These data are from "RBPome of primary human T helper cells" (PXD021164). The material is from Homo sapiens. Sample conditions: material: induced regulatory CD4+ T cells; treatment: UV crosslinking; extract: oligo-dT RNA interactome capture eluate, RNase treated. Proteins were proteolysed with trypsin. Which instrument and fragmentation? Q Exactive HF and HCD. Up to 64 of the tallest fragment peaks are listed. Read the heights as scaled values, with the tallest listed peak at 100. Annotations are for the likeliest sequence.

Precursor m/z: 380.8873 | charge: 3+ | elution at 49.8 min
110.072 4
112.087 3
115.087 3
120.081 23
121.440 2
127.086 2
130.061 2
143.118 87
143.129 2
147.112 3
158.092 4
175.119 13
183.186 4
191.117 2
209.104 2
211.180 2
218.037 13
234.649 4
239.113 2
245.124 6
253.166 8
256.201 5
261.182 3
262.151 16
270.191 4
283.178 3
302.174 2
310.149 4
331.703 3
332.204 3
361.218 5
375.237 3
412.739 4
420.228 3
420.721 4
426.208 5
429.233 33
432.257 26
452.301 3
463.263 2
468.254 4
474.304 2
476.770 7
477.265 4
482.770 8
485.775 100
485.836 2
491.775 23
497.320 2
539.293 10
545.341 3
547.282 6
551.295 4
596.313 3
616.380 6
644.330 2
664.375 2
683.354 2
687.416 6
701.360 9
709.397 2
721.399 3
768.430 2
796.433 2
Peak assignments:
175.119: y1
262.151: y2
375.237: y3
432.257: y4
547.282: y5
701.360: y7
429.233: y8(2+)
485.775: y9(2+)
497.320: b4
709.397: b6
158.092: y1-17
245.124: y2-17
420.228: y8-18(2+)
420.721: y8-17(2+)
476.770: y9-18(2+)
477.265: y9-17(2+)
143.118: a1
256.201: a2
270.191: internal LR
426.208: internal RGPD
112.087: imm. R-17
First choice: [Carbamidomethyl]-ILRGPDGLSR (0.90)
PTMs: carbamidomethylation on the N-terminus
Molecular formula: C48H85N17O15
Calculated monoisotopic mass: 1139.6411 Da
Intensity explained: 64%
Bonds covered: 9 of 9
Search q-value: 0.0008
Precursor neutral mass: 1139.640 Da